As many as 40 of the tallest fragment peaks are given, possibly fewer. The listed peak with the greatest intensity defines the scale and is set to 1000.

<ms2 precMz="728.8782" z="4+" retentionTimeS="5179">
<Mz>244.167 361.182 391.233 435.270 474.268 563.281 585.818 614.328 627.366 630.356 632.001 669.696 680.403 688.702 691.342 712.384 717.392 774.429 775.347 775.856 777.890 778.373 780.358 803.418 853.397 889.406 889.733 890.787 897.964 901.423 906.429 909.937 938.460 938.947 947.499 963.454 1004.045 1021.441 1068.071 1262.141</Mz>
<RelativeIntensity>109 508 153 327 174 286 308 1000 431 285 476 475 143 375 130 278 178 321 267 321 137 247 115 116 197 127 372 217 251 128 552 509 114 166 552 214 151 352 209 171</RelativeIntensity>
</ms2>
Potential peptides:
1) AGPSTGLPTKTEQGDLLQVLGASQGDFPK (0.90)
Elemental formula: C127H206N34O44 | Theoretical neutral mass: 2911.4927 Da | Error: -3.1 ppm | Matched intensity: 24% | Bonds covered: 8 of 28 | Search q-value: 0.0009
Matched peaks: 244.167: y2 | 391.233: y3 | 563.281: y5 | 691.342: y6 | 778.373: y7 | 889.406: y9-NH3 | 897.964: b18++ | 906.429: y9 | 947.499: b19++ | 1004.045: b20++ | 1068.071: b22++

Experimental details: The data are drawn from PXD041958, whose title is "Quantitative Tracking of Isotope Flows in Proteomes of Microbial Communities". Recorded for this sample: organism: acid mine drainage microbial community; material: biofilm; time: time point 0; setting: laboratory bioreactor, 40 °C, aerobic. The peptides result from digestion with trypsin. MS/MS on LTQ Orbitrap Velos, fragmentation by CID.